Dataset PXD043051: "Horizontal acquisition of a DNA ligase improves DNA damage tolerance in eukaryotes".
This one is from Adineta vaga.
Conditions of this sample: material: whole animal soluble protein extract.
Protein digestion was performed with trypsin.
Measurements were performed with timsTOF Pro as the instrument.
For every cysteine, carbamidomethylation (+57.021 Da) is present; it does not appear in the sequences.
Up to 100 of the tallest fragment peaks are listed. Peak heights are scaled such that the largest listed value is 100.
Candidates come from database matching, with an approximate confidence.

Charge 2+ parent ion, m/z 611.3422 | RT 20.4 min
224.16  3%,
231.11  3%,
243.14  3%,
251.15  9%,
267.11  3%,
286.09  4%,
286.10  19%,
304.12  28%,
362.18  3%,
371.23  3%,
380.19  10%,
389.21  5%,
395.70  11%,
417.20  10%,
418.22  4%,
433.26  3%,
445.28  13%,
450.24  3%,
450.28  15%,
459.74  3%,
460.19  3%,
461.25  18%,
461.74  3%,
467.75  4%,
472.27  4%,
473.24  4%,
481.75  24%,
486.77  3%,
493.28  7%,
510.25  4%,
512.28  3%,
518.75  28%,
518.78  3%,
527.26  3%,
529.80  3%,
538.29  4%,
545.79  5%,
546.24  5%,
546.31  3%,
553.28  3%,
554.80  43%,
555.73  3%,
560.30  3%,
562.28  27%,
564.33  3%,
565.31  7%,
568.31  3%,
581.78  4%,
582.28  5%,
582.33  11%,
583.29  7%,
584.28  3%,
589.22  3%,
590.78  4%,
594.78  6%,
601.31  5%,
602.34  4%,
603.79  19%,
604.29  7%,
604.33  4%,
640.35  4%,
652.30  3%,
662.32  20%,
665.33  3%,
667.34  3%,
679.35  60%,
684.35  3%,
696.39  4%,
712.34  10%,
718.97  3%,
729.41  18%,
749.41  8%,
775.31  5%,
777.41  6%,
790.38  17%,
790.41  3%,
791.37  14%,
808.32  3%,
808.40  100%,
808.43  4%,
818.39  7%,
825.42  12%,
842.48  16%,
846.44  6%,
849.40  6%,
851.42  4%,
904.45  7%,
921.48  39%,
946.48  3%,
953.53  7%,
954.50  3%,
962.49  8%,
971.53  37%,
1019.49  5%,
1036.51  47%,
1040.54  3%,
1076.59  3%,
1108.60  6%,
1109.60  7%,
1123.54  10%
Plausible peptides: unidentified